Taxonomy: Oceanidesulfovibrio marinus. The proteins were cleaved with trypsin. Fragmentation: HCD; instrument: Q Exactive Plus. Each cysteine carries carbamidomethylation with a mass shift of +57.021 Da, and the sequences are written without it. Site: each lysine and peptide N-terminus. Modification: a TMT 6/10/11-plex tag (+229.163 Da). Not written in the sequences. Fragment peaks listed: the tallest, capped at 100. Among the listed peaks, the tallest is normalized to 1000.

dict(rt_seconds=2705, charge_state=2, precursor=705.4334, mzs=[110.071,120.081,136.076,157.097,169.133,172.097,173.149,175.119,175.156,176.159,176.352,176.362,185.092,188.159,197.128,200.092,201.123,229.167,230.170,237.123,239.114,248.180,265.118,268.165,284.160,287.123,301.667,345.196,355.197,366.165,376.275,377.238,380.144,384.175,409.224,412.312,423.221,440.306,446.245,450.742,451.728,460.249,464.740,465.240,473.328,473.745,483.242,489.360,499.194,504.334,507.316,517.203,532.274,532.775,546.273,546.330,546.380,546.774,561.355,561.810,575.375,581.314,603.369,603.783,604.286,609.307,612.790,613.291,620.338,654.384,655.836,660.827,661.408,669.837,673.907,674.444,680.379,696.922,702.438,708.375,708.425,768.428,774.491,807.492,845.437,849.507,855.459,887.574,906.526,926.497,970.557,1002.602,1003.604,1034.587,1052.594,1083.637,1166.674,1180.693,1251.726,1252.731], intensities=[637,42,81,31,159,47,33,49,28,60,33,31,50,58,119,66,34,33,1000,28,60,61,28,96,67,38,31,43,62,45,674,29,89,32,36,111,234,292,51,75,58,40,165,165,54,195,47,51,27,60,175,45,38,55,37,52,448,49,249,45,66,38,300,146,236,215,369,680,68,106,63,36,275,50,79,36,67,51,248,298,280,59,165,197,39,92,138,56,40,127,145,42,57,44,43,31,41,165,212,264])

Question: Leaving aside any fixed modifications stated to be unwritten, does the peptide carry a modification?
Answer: No modifications to list.

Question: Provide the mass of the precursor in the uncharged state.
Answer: Applying (m/z − 1.00728) × 2 yields 1408.852 Da.

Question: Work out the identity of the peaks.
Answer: 120.081: imm F | 136.076: imm Y | 230.170: intact tag | 376.275: y1+ | 412.312: a2+ | 440.306: b2+ | 504.334: y2+ | 561.355: y3+ | 575.375: a3+ | 603.369: b3+ | 674.444: a4+ | 696.922: precursor-NH3++ | 702.438: b4+ | 708.425: y4+ | 807.492: y5+ | 849.507: b5+ | 906.526: b6+ | 970.557: y6+ | 1034.587: b7+ | 1083.637: y7+

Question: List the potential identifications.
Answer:
1) PLYVFGQK - 0.99

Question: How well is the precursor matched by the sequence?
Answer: The deviation from the calculated m/z of 705.4315 is +2.7 ppm.

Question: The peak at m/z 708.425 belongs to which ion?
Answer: For m/z 708.425, the assignment is y4+: the last 4 residues (FGQK), charge 1+.

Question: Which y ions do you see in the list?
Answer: y1, y2, y3, y4, y5, y6 and y7.

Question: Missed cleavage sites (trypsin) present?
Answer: It has none.